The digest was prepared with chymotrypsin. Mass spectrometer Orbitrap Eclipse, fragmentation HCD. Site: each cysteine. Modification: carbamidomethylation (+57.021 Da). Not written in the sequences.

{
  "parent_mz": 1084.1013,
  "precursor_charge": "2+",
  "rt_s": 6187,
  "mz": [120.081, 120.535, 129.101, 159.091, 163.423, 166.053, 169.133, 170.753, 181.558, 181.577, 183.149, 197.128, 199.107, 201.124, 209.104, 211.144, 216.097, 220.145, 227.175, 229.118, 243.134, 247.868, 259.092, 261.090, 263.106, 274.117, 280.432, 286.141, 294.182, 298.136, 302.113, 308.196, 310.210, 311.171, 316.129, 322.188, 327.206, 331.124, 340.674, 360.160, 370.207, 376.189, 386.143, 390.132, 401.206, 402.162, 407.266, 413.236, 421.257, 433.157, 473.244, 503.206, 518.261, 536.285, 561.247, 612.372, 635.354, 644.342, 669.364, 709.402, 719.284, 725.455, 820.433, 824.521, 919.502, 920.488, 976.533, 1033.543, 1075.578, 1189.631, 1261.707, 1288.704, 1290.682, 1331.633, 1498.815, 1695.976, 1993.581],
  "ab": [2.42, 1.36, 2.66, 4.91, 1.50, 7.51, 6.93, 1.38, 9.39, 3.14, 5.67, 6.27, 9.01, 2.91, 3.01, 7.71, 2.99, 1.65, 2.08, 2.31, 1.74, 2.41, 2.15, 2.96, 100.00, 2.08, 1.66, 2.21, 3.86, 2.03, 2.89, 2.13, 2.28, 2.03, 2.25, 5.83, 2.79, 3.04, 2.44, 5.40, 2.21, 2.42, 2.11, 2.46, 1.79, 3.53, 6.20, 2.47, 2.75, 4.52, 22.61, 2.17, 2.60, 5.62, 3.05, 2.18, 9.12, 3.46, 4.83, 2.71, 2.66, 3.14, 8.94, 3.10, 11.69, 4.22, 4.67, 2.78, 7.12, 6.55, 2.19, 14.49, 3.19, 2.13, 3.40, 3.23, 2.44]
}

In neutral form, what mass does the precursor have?
Evaluating 2 × (m/z − 1.00728) gives 2166.188 Da.

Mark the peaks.
m/z 166.05: y1 +M(ox)
m/z 263.11: y2 +P
m/z 376.19: y3 +L
m/z 473.24: y4 +P
m/z 669.36: y6 +PV
m/z 209.10: b2 +AH
m/z 322.19: b3 +L
m/z 421.26: b4 +V
m/z 536.29: b5 +D
m/z 635.35: b6 +V
m/z 820.43: b8 +GQ
m/z 919.50: b9 +V
m/z 976.53: b10 +G
m/z 1075.58: b11 +V
m/z 1189.63: b12 +N
m/z 1288.70: b13 +V
m/z 199.11: y2-CH4SO
m/z 169.13: internal VP-CO
m/z 183.15: internal PI-CO
m/z 197.13: internal VP
m/z 211.14: internal PI
m/z 294.18: internal PVP
m/z 308.20: internal PIP
m/z 311.17: internal NVP
m/z 370.21: internal VGVN
m/z 407.27: internal VPIP

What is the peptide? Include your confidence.
AHLVDVGQVGVNVPIPVPLPM(ox), 0.90; alternatively AHLVDVGQVGVNVPIPVPLP(ox)M, 0.10
Same sequence; the site is what is uncertain.

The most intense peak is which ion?
The annotation at m/z 263.106 is y2, which stands for the last 2 residues (PM), charge 1+.

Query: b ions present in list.
b2, b3, b4, b5, b6, b8, b9, b10, b11, b12 and b13.